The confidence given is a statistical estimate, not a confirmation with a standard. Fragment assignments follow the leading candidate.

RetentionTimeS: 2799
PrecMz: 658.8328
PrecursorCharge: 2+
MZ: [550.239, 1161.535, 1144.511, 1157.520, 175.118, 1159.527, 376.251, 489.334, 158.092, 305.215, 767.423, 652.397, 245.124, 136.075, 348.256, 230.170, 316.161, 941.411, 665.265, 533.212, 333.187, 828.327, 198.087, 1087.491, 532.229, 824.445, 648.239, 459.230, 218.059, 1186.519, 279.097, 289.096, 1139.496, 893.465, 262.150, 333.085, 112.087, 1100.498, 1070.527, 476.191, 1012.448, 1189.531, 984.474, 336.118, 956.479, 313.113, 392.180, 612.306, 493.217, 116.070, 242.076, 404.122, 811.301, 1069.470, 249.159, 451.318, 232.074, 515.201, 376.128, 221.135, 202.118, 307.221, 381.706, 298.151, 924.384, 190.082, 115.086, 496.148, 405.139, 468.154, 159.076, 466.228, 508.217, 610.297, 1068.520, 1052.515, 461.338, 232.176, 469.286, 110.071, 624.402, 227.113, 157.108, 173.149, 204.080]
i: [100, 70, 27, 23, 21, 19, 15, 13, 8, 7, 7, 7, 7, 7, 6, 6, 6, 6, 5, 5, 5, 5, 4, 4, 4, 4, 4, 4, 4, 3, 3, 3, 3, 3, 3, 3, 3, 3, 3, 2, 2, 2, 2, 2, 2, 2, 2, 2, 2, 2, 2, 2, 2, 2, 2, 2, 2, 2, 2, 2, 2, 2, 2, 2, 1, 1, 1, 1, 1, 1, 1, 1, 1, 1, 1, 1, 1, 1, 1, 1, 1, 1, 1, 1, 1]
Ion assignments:
imm R-NH3 112.087
imm Y 136.075
y1-H2O 157.108
y1-NH3 158.092
internal-AS 159.076
y1 175.118
internal-C(cam)A-CO 204.080
internal-GC(cam) 218.059
internal-C(cam)A 232.074
y2-NH3 245.124
y2 262.150
internal-YD 279.097
internal-GC(cam)A 289.096
tag ion 305.215
y3-NH3 316.161
internal-DGC(cam) 333.085
y3 333.187
internal-YDG 336.118
a1 348.256
internal-GC(cam)AS 376.128
b1 376.251
internal-LYD 392.180
internal-DGC(cam)A 404.122
a2 461.338
y4-NH3 476.191
b2 489.334
y4 493.217
internal-YDGC(cam) 496.148
y5-H2O 532.229
y5-NH3 533.212
y5 550.239
a3 624.402
y6-NH3 648.239
b3 652.397
y6 665.265
b4 767.423
y7-NH3 811.301
b5 824.445
y7 828.327
y8-NH3 924.384
y8 941.411
a6 956.479
b6 984.474
Best candidate: (tmtpro)-ALYDGC(cam)ASR
Confidence: firm
Mods: a TMTpro tag on the N-terminus and carbamidomethylation on C6
Molecular formula: C49[13C]7H90N14[15N]2O18S
Theoretical neutral mass: 1315.6515 Da
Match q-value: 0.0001
Protein match: Collagen alpha-1(XI) chain (Col11a1, Q61245)
Organism: Mus musculus
Precursor neutral mass: 1315.651 Da
Stretches of unproven order: none

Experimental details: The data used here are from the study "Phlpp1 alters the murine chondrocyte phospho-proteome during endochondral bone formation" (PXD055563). Organism: Mus musculus. Sample details: material: chondrocytes; extract: total protein (unenriched); fraction: 12. Digestion of the proteins employed trypsin. The experiment used Orbitrap Fusion Lumos as its mass spectrometer.